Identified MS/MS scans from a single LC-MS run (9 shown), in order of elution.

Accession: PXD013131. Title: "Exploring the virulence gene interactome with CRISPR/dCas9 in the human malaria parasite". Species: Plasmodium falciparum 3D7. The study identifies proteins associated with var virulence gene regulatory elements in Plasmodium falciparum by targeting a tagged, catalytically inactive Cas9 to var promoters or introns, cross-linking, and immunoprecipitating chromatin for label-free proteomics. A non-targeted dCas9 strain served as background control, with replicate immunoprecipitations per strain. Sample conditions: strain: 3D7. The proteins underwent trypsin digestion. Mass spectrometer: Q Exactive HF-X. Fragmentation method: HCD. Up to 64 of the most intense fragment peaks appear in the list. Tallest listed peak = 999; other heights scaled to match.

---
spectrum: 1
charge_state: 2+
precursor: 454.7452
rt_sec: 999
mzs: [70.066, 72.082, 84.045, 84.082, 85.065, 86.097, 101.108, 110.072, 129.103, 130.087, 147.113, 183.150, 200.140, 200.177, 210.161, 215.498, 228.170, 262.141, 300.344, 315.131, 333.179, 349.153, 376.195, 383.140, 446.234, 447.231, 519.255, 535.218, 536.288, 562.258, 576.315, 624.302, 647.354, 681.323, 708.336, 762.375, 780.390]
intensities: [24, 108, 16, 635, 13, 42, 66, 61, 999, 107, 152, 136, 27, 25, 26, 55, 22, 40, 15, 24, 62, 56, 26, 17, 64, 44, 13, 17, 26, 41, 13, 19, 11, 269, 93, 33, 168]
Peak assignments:
* 147.113 = y1
* 262.141 = y2
* 333.179 = y3
* 624.302 = y5
* 681.323 = y6
* 780.390 = y7
* 228.170 = b2
* 576.315 = b5
* 647.354 = b6
* 762.375 = b7
* 129.103 = y1-H2O
* 130.087 = y1-NH3
* 210.161 = b2-H2O
* 101.108 = a1
* 200.177 = a2
* 446.234 = prec-NH3 2+
* 315.131 = internal QAD
* 349.153 = internal GYQ
* 72.082 = immonium V
* 84.045 = immonium Q-NH3
* 84.082 = immonium K-NH3
Ranked matches:
1) KVGYQADK, probability 99%
Mass error: -0.5 ppm

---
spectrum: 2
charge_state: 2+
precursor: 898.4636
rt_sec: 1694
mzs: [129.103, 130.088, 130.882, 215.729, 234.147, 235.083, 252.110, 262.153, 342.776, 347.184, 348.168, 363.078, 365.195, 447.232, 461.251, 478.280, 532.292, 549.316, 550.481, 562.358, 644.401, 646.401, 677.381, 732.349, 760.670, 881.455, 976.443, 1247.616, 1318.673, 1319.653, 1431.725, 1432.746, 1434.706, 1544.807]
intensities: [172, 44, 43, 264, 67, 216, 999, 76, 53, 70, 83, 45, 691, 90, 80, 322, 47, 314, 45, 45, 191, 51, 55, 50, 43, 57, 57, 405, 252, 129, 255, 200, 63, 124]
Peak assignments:
* 234.147 = y2
* 562.358 = y5
* 677.381 = y6
* 1247.616 = y11
* 1318.673 = y12
* 1431.725 = y13
* 1544.807 = y14
* 252.110 = b2
* 365.195 = b3
* 478.280 = b4
* 549.316 = b5
* 1434.706 = b13
* 129.103 = y1-H2O
* 130.088 = y1-NH3
* 235.083 = b2-NH3
* 347.184 = b3-H2O
* 348.168 = b3-NH3
* 461.251 = b4-NH3
* 532.292 = b5-NH3
Ranked matches:
1) NHILAPTQEDDSIKSK, probability 99%
Mass error: +0.8 ppm

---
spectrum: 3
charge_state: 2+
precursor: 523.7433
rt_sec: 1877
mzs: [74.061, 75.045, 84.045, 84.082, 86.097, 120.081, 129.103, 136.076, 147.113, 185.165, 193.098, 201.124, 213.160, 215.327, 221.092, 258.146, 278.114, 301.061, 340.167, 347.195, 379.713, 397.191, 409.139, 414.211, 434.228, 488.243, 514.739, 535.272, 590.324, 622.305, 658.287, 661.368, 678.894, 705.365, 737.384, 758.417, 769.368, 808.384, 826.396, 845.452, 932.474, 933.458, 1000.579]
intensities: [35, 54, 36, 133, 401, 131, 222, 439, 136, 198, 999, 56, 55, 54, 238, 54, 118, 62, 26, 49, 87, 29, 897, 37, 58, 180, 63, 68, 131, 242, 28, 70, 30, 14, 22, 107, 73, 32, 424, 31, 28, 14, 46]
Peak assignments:
* 147.113 = y1
* 347.195 = y3
* 434.228 = y4
* 535.272 = y5
* 622.305 = y6
* 769.368 = y7
* 826.396 = y8
* 221.092 = b2
* 278.114 = b3
* 129.103 = y1-H2O
* 258.146 = y2-H2O
* 808.384 = y8-H2O
* 193.098 = a2
* 514.739 = prec-H2O 2+
* 74.061 = immonium T
* 84.045 = immonium E-H2O
* 84.082 = immonium K-NH3
* 120.081 = immonium F
* 136.076 = immonium Y
Ranked matches:
1) GYGFSTSAEK, probability 99%
Mass error: +0.4 ppm

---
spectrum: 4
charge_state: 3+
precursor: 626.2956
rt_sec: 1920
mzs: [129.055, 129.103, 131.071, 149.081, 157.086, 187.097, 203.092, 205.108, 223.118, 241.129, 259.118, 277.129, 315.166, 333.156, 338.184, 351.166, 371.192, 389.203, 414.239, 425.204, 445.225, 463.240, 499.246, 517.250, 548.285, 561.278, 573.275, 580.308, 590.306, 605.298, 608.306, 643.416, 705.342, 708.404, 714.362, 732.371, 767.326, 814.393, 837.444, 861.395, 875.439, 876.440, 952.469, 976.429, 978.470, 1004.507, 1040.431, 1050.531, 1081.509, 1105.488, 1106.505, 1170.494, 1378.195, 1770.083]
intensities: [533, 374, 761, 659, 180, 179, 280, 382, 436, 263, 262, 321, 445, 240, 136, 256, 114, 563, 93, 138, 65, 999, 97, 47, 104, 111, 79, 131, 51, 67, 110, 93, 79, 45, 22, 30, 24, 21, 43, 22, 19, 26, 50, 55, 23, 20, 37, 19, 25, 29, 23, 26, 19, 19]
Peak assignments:
* 338.184 = y2
* 580.308 = y4
* 708.404 = y5
* 837.444 = y6
* 952.469 = y7
* 1081.509 = y8
* 548.285 = b4
* 1040.431 = b8
* 732.371 = b6-CH4SO
* 976.429 = b8-CH4SO
Ranked matches:
1) RYEVM(+15.99)TEDEKIEYR, probability 90%
Mass error: -1.2 ppm

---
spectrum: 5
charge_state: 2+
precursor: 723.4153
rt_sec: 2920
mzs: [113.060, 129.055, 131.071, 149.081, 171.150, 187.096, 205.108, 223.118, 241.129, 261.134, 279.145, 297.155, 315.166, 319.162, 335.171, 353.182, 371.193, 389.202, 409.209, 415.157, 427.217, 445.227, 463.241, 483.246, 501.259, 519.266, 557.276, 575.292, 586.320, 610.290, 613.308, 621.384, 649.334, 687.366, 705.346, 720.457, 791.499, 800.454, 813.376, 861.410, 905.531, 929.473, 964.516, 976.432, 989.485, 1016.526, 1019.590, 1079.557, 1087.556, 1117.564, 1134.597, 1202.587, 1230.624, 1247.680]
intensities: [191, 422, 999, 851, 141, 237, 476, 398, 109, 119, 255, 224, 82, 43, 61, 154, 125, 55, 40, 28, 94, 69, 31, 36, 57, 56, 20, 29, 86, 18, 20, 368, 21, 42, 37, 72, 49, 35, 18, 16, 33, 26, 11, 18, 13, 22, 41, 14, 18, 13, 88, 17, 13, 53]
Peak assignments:
* 621.384 = y5
* 720.457 = y6
* 791.499 = y7
* 905.531 = y8
* 1019.590 = y9
* 1134.597 = y10
* 1247.680 = y11
* 1117.564 = y10-NH3
* 171.150 = a2
Ranked matches:
1) VVIDNNAVPHLVR, probability 90%
Mass error: +0.7 ppm

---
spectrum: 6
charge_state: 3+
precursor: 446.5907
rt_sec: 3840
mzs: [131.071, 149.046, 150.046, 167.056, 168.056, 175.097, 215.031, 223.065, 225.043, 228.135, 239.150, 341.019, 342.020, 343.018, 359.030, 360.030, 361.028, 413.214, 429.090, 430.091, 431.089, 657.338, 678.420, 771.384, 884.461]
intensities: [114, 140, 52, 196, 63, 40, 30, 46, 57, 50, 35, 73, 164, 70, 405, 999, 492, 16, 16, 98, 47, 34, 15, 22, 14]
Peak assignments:
* 413.214 = y3
* 657.338 = y5
* 771.384 = y6
* 884.461 = y7
* 228.135 = b2
Ranked matches:
1) LNLLINPFHEK, probability 90%
Mass error: -0.0 ppm

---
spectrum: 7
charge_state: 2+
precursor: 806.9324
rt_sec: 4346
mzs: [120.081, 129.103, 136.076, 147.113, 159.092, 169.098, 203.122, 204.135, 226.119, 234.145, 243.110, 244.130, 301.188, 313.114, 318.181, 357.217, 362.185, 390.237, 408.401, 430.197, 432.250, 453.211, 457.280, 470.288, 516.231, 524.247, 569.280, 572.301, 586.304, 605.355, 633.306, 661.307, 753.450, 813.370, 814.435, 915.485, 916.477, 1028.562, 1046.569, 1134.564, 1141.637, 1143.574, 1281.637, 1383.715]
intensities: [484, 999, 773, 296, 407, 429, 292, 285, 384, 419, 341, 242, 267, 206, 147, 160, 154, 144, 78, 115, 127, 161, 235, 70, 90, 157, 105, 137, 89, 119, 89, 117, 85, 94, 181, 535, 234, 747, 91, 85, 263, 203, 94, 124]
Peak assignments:
* 147.113 = y1
* 234.145 = y2
* 390.237 = y4
* 1143.574 = y10
* 244.130 = b2
* 357.217 = b3
* 129.103 = y1-H2O
* 226.119 = b2-H2O
* 120.081 = immonium F
* 136.076 = immonium Y
Ranked matches:
1) KDLLDFYNTLGVSK, probability 90%
Mass error: -0.4 ppm

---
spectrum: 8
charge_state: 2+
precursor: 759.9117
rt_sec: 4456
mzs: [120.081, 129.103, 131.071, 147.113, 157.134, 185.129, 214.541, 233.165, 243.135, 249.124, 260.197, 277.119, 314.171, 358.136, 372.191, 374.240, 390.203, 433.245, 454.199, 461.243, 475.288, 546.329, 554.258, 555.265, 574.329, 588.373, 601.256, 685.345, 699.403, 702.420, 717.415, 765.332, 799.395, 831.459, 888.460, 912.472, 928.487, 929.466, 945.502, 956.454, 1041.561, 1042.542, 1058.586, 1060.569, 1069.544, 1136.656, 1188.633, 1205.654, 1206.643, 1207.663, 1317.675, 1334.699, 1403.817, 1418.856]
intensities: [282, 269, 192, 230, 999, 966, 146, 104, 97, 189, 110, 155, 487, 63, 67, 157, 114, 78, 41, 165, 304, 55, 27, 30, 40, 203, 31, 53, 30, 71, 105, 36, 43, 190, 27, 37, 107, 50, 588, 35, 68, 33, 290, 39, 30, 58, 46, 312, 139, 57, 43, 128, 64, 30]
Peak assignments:
* 147.113 = y1
* 260.197 = y2
* 374.240 = y3
* 475.288 = y4
* 588.373 = y5
* 717.415 = y6
* 831.459 = y7
* 945.502 = y8
* 1058.586 = y9
* 1205.654 = y10
* 1334.699 = y11
* 185.129 = b2
* 314.171 = b3
* 461.243 = b4
* 574.329 = b5
* 129.103 = y1-H2O
* 699.403 = y6-H2O
* 1041.561 = y9-NH3
* 1188.633 = y10-NH3
* 1317.675 = y11-NH3
* 157.134 = a2
* 433.245 = a4
* 546.329 = a5
* 243.135 = internal LE
* 249.124 = internal EF-CO
* 277.119 = internal EF
* 358.136 = internal NNE
* 372.191 = internal LEF-H2O
* 390.203 = internal LEF
* 120.081 = immonium F
Ranked matches:
1) ALEFLNNELTNIK, probability 99%
Mass error: -0.1 ppm

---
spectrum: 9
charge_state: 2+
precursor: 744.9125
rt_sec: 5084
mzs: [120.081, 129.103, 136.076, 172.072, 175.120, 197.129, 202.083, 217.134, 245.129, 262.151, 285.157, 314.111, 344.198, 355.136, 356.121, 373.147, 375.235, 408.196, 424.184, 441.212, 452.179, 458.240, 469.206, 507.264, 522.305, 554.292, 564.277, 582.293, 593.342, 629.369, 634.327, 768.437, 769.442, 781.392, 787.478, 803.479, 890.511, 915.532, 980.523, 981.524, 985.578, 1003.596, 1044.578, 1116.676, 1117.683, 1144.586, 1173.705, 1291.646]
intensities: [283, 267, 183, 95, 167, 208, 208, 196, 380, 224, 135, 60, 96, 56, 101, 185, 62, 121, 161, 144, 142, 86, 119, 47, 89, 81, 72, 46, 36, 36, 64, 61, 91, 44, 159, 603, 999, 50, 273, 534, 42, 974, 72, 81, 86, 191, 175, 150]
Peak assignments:
* 175.120 = y1
* 262.151 = y2
* 375.235 = y3
* 522.305 = y4
* 593.342 = y5
* 803.479 = y7
* 890.511 = y8
* 1003.596 = y9
* 1116.676 = y10
* 1173.705 = y11
* 202.083 = b2
* 373.147 = b4
* 985.578 = y9-H2O
* 355.136 = b4-H2O
* 356.121 = b4-NH3
* 469.206 = b5-NH3
* 582.293 = b6-NH3
* 172.072 = internal NG
* 285.157 = internal NGL
* 629.369 = internal PLAFIS
* 120.081 = immonium F
* 1117.683 = y10 13C
Ranked matches:
1) SNNGLLSPLAFISR, probability 99%
Mass error: +0.6 ppm